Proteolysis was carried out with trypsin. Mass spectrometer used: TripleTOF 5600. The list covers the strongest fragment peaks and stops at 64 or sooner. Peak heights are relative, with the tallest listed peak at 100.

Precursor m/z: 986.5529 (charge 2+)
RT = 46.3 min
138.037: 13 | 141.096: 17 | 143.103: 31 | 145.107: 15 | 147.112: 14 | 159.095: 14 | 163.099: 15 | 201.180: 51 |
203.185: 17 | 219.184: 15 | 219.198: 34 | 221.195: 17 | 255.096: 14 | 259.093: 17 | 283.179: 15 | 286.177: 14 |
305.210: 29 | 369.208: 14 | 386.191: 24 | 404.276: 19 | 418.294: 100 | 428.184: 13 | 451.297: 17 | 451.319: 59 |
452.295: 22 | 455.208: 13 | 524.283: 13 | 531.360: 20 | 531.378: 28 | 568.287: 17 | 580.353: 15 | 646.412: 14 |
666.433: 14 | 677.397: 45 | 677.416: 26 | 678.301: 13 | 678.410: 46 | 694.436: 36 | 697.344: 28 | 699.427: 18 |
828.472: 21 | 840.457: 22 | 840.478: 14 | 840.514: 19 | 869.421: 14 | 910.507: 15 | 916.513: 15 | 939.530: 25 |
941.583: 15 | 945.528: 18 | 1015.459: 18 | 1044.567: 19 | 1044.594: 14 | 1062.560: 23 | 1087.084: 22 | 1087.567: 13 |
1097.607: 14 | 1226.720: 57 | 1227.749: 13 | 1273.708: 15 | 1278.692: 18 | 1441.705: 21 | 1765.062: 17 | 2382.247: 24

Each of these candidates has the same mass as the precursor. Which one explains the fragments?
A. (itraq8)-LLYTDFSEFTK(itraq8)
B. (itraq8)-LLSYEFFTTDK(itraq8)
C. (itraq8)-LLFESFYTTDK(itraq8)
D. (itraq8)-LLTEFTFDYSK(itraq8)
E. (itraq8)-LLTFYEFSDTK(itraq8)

Candidate A, (itraq8)-LLYTDFSEFTK(itraq8).

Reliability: 99%
Peak annotations: 305.210 -> cleaved tag | 418.294 -> b1 | 451.319 -> y1 | 531.378 -> b2 | 694.436 -> b3 | 699.427 -> y3 | 828.472 -> y4 | 910.507 -> b5 | 1044.567 -> y6-18 | 1062.560 -> y6 | 1441.705 -> y9